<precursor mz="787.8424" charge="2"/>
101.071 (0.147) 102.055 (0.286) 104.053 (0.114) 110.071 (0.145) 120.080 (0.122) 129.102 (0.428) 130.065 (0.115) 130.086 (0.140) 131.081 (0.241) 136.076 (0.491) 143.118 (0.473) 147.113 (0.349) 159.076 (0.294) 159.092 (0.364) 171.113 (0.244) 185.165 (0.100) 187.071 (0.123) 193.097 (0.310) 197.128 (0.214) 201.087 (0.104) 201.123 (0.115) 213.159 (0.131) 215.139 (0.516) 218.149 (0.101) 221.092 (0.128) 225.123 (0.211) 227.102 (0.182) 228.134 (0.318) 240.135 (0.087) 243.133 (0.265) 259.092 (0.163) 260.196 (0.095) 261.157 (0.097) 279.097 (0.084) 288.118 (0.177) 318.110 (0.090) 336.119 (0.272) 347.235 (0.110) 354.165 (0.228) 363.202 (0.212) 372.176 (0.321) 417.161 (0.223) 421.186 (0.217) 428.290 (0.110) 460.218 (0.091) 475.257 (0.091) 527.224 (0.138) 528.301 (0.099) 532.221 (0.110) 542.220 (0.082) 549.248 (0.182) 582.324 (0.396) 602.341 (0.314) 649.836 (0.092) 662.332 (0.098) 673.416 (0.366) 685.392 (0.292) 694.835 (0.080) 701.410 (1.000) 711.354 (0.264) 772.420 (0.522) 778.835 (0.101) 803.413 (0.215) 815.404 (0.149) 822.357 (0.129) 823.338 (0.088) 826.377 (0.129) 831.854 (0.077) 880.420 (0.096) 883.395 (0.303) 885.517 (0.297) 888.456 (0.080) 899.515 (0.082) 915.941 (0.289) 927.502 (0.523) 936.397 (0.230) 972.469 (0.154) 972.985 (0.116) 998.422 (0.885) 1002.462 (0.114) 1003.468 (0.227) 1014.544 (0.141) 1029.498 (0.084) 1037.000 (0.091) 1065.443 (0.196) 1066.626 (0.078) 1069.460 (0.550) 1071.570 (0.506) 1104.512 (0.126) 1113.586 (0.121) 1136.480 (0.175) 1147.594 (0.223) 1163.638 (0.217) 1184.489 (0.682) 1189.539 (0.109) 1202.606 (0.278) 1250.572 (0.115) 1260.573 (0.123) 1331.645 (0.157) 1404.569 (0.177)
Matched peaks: 998.422 (y9); 1184.489 (y11); 1069.460 (y10); 136.076 (imm. Y); 143.118 (a2); 129.102 (y1-H2O); 147.113 (y1); 228.134 (b3); 883.395 (y8); 336.119 (GYD internal); 711.354 (y6); 171.113 (b2); 1404.569 (y13); 130.086 (y1-NH3); 826.377 (y7); 120.080 (imm. F); 778.835 (prec-H2O(2+)); 260.196 (y2)
First choice: GLGYDAN[Deamidated]GDGC[Carbamidomethyl]FSIK (99%)
Mods: deamidation on N7 and carbamidomethylation on C11 | Molecular formula: C67H99N17O25S | Calculated monoisotopic mass: 1573.6719 Da | Bond coverage: 10 of 14 | Measured neutral mass: 1573.670 Da | Residues the ladder does not order: G1-L2, G10-S13

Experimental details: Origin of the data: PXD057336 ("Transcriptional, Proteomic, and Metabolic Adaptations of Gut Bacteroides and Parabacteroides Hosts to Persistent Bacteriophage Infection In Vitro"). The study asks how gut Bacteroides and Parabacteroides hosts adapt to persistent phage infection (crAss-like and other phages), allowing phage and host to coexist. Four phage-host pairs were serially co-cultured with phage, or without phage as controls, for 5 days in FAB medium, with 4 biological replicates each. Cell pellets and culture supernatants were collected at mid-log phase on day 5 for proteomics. Peptides were generated by digestion with trypsin. Setup: Orbitrap Exploris 480, HCD.